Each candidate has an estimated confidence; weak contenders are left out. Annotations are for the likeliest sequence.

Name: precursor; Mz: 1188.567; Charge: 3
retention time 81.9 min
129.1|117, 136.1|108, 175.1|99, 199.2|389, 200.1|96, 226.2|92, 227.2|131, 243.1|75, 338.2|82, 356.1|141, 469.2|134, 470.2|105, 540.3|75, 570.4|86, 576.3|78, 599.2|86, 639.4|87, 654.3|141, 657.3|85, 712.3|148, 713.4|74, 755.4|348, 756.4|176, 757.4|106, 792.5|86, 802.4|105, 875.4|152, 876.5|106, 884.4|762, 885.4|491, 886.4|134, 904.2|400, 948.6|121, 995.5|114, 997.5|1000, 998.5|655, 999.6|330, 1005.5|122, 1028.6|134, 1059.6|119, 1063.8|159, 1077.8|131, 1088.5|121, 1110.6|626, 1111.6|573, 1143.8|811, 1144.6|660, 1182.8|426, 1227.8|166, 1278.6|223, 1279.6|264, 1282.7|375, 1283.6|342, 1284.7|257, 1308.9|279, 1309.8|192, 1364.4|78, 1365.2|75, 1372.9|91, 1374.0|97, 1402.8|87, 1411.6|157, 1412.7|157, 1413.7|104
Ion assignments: 175.1 is y1 +R | 338.2 is y2 +Y | 540.3 is y4 +CV | 654.3 is y5 +N | 755.4 is y6 +T | 884.4 is y7 +E | 997.5 is y8 +I | 1110.6 is y9 +I | 1282.7 is y11 +TA | 1411.6 is y12 +E | 1143.8 is y19(2+) | 1308.9 is y23(2+) | 1372.9 is y24(2+) +Q | 227.2 is b2 +LL | 469.2 is b5 +GGQ | 570.4 is b6 +T | 657.3 is b7 +S | 948.6 is b9 +YQ | 1278.6 is b13 | 995.5 is b19(2+) | 1227.8 is b23(2+) | 1364.4 is y24-NH3(2+) | 639.4 is b7-H2O | 802.4 is b8-H2O | 1088.5 is b11-H2O | 199.2 is a2 | 792.5 is a8 | 1182.8 is precursor-H2O(3+) | 136.1 is Imm-Y | 756.4 is y6 isotope | 885.4 is y7 isotope | 998.5 is y8 isotope | 1283.6 is y11 isotope | 1412.7 is y12 isotope
Best hit: LLGGQTSYQSAGDPKEDELYETAIIETNCVYR - near certain, 99%
Mods: none | Theoretical neutral mass: 3562.6774 Da | Protein: Supervillin (Svil, Q8K4L3) | Organism: Mus musculus

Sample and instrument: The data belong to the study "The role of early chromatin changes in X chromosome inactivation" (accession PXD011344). The biological source of the sample is Mus musculus. Sample conditions: strain: TX1072 female embryonic stem cell line or derived clone; material: embryonic stem cell nuclear extract; extract: anti-FLAG immunoprecipitation, on-bead digest. Proteins were digested with trypsin. Note that the data were acquired on Orbitrap Fusion with HCD fragmentation. Fragment tolerance: 0.5 m/z.